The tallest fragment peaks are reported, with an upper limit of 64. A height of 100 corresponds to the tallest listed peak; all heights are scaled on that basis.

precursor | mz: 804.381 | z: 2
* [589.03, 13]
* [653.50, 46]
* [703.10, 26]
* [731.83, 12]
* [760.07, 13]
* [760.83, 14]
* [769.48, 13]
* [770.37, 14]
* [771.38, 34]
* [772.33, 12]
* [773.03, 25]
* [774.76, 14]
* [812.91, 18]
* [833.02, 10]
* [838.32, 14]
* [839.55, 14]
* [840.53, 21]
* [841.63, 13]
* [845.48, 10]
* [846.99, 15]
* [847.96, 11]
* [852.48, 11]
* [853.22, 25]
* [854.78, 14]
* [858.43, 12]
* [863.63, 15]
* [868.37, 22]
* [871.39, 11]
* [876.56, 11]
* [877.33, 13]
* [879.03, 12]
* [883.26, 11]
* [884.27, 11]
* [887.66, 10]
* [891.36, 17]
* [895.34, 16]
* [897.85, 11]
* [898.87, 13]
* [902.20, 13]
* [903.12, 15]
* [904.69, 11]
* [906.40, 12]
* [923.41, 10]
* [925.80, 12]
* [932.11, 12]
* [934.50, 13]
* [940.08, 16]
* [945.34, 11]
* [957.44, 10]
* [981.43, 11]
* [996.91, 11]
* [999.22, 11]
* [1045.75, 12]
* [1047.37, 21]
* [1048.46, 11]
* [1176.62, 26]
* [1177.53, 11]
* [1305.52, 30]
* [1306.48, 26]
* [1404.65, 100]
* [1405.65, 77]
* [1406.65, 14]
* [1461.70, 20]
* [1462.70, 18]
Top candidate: DLAALERDYEEVGQ [almost certain]
Mods: none | Monoisotopic mass: 1606.7475 Da | Bond coverage: 6 of 13 | Precursor neutral mass: 1606.747 Da
Peak assignments: 653.50 b11++, 769.48 b7+, 1047.37 b9+, 1048.46 b9+ M+1, 1176.62 b10+, 1177.53 b10+ M+1, 1305.52 b11+, 1306.48 b11+ M+1, 1404.65 b12+, 1405.65 b12+ M+1, 1461.70 b13+, 1462.70 b13+ M+1

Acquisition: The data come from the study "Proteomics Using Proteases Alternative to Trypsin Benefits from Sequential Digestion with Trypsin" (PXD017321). Material from Schizosaccharomyces pombe OY26 was analysed. Sample details: strain: oy26; material: whole cell lysate; extract: in-gel digest with AspN. Protease used: Asp-N. Acquisition details: instrument LTQ Orbitrap Elite, fragmentation CID. Fragment m/z values are accurate only to about 0.5.